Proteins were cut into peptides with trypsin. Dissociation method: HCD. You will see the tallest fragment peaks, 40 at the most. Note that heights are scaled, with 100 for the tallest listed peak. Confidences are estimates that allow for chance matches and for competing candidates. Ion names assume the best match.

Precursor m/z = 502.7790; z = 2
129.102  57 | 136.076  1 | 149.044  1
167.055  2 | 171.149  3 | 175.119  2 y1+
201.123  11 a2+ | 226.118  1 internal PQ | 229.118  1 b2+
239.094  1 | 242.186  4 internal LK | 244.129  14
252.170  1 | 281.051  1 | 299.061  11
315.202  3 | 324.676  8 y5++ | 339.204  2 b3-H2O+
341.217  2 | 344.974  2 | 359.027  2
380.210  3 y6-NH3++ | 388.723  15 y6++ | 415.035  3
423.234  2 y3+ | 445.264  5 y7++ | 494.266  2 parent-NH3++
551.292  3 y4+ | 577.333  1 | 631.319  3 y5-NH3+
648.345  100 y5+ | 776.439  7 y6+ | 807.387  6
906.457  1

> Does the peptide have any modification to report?
None to report.

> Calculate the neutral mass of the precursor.
Multiplying (m/z − 1.00728) by 2 gives a neutral mass of 1003.543 Da.

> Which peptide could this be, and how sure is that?
DLKPQTFR [confident, 99%]

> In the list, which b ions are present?
b2.

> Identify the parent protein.
Integrator complex subunit 6 (INTS6, Q9UL03), residues 535 to 542.

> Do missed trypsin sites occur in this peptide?
No, none.